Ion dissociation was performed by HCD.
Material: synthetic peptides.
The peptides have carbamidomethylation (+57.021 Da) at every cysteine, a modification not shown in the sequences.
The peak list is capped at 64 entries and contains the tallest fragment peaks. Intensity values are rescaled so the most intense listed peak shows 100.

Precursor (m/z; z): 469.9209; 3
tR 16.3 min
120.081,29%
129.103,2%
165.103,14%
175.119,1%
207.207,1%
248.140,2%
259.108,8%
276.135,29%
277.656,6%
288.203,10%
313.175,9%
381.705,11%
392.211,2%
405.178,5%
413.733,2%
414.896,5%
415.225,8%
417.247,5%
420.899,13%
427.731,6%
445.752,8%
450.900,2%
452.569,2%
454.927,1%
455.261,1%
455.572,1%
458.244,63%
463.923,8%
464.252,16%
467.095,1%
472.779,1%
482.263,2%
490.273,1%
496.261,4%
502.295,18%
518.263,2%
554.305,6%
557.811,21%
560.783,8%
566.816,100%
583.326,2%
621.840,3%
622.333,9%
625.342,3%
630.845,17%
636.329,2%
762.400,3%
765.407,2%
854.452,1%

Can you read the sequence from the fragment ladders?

The precursor's neutral mass is 1406.741 Da, given m/z 469.9209 and charge 3+.

y ladder, read from the C-terminal end, beginning with water plus a proton (19.018):
y1 175.119: +156.101 = R
y2 288.203: +113.084 = L/I
y3 417.247: +129.044 = E
y4 554.305: +137.058 = H
y5 625.342: +71.037 = A
y6 762.400: +137.058 = H
From the last y ion up to MH+: 645.35 = residues left unassigned

b series read N-terminus first; origin at a proton (1.007):
b2 276.135: +275.128 = maybe F + Q, or K + M(+15.99); order not shown
b3 405.178: +129.043 = E
b4 518.263: +113.085 = L/I
b? 854.452: +336.189 = residues left unassigned

Between the cleavages of b 518.263 and y 762.400, by the precursor mass: 128.09 = K

Putting the steps together: [gap 275.128]ELKHAHELR. This is not a full sequence. Leu and Ile weigh the same, so both are written L.

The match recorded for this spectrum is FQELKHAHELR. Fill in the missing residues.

275.128 Da is FQ, whose residues add up to 275.127.
The whole peptide comes to 1406.742 Da, against 1406.741 measured.

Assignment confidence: confident
Annotation:
| m/z | ion |
|---|---|
| 566.816 | y9^2 |
| 120.081 | imm F |
| 276.135 | b2 |
| 557.811 | y9-H2O^2 |
| 502.295 | y8^2 |
| 630.845 | y10^2 |
| 464.252 | precursor-NH3^3 |
| 420.899 | y10^3 |
| 381.705 | y6^2 |
| 288.203 | y2 |
| 622.333 | y10-NH3^2 |
| 313.175 | y5^2 |
| 560.783 | b9^2 |
| 259.108 | b2-NH3 |
| 463.923 | precursor-H2O^3 |
| 445.752 | y7^2 |
| 554.305 | y4 |
| 277.656 | y4^2 |
| 427.731 | b7^2 |
| 405.178 | b3 |
| 417.247 | y3 |
| 496.261 | b8^2 |
| 625.342 | y5 |
| 621.840 | y10-H2O^2 |
| 762.400 | y6 |
| 248.140 | a2 |
| 765.407 | b6-H2O |
| 518.263 | b4 |
| 392.211 | b6^2 |
| 854.452 | b7 |
| 175.119 | y1 |